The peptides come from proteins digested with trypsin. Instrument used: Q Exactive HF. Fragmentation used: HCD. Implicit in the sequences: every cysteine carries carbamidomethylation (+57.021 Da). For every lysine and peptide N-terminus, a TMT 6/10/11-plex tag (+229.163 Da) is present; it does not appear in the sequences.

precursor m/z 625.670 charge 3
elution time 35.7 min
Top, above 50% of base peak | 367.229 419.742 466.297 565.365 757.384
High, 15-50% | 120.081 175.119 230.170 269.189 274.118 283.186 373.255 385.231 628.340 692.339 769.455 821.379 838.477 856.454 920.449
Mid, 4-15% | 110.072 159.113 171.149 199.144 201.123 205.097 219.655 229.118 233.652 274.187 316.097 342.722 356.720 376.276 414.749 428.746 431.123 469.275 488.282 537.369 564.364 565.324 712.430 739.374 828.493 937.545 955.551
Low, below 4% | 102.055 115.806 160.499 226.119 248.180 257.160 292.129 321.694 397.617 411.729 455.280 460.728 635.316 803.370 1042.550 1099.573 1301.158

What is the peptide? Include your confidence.
HVVFGSVVEGM(+15.99)DVVR (0.99)

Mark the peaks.
419.742 -> b6-H2O++ | 565.365 -> b3+ | 466.297 -> b2+ | 367.229 -> b1+ | 757.384 -> y7-CH4SO+ | 838.477 -> b6-H2O+ | 856.454 -> y8-CH4SO+ | 628.340 -> y6-CH4SO+ | 692.339 -> y6+ | 120.081 -> F immonium | 821.379 -> y7+ | 920.449 -> y8+ | 274.118 -> internal FGS-H2O | 175.119 -> y1+ | 373.255 -> y3+ | 385.231 -> b5++ | 283.186 -> b3++ | 230.170 -> whole tag | 769.455 -> b5+ | 229.118 -> internal VE | 356.720 -> b4++ | 205.097 -> internal FG | 955.551 -> b7+ | 937.545 -> b7-H2O+ | 488.282 -> y4+ | 201.123 -> internal VE-CO | 274.187 -> y2+ | 712.430 -> b4+ | 110.072 -> H immonium | 233.652 -> b2++ | 199.144 -> internal VV | 428.746 -> b6++ | 469.275 -> b7-H2O++ | 537.369 -> a3+ | 171.149 -> internal VV-CO | 102.055 -> E immonium | 257.160 -> y2-NH3+ | 635.316 -> y5+ | 1042.550 -> y10-CH4SO+ | 803.370 -> y7-H2O+ | 1099.573 -> y11-CH4SO+ | 292.129 -> internal FGS | 460.728 -> y8++

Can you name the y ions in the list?
y1, y2, y3, y4, y5, y6, y7 and y8.